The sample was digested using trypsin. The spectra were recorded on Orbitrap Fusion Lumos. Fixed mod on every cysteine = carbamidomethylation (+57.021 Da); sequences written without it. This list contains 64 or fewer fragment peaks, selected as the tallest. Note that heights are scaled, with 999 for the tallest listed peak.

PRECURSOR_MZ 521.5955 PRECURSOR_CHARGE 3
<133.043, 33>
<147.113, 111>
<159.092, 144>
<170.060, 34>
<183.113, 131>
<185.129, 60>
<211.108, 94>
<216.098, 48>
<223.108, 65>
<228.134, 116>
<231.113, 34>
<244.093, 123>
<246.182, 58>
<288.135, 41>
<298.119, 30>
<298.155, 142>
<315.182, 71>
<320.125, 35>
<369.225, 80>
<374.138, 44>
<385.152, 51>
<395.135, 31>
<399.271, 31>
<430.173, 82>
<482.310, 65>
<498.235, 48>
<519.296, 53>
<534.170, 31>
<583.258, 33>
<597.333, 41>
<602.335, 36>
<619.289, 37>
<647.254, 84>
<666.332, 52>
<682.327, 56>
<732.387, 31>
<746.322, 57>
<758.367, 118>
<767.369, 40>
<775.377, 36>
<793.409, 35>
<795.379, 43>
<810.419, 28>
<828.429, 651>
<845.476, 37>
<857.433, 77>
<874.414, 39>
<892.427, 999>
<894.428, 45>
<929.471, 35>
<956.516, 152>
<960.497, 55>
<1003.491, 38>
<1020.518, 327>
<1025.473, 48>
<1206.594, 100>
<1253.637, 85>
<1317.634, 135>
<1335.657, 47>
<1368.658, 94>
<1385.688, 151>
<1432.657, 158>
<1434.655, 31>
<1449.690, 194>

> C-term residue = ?
K (lysine).

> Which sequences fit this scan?
  LNEWKPEM[Oxidation]CLVK: 99%

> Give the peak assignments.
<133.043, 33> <immonium C(cam)>
<147.113, 111> <y1+>
<159.092, 144> <immonium W>
<170.060, 34> <n/a>
<183.113, 131> <n/a>
<185.129, 60> <n/a>
<211.108, 94> <b2-NH3+>
<216.098, 48> <NE-CO internal>
<223.108, 65> <n/a>
<228.134, 116> <b2+>
<231.113, 34> <n/a>
<244.093, 123> <NE internal>
<246.182, 58> <y2+>
<288.135, 41> <n/a>
<298.119, 30> <n/a>
<298.155, 142> <n/a>
<315.182, 71> <WK internal>
<320.125, 35> <n/a>
<369.225, 80> <n/a>
<374.138, 44> <PEM[Oxidation] internal>
<385.152, 51> <n/a>
<395.135, 31> <n/a>
<399.271, 31> <n/a>
<430.173, 82> <NEW internal>
<482.310, 65> <n/a>
<498.235, 48> <n/a>
<519.296, 53> <y4+>
<534.170, 31> <PEM[Oxidation]C internal>
<583.258, 33> <n/a>
<597.333, 41> <n/a>
<602.335, 36> <y5-CH4SO+>
<619.289, 37> <n/a>
<647.254, 84> <PEM[Oxidation]CL internal>
<666.332, 52> <y5+>
<682.327, 56> <n/a>
<732.387, 31> <n/a>
<746.322, 57> <PEM[Oxidation]CLV internal>
<758.367, 118> <n/a>
<767.369, 40> <n/a>
<775.377, 36> <n/a>
<793.409, 35> <n/a>
<795.379, 43> <y6+>
<810.419, 28> <n/a>
<828.429, 651> <y7-CH4SO+>
<845.476, 37> <n/a>
<857.433, 77> <n/a>
<874.414, 39> <y7-H2O+>
<892.427, 999> <y7+>
<894.428, 45> <n/a>
<929.471, 35> <n/a>
<956.516, 152> <n/a>
<960.497, 55> <n/a>
<1003.491, 38> <y8-NH3+>
<1020.518, 327> <y8+>
<1025.473, 48> <n/a>
<1206.594, 100> <y9+>
<1253.637, 85> <n/a>
<1317.634, 135> <y10-H2O+>
<1335.657, 47> <y10+>
<1368.658, 94> <n/a>
<1385.688, 151> <y11-CH4SO+>
<1432.657, 158> <y11-NH3+>
<1434.655, 31> <n/a>
<1449.690, 194> <y11+>

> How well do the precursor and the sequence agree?
The calculated m/z comes out at 521.5950, for an error of +0.9 ppm.

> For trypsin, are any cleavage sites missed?
Missed cleavages: none.

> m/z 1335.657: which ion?
m/z 1335.657 corresponds to y10+, i.e. the last 10 residues (EWKPEMCLVK), charge 1+.

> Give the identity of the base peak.
What appears at m/z 892.427 is y7+, namely the last 7 residues (PEMCLVK), charge 1+.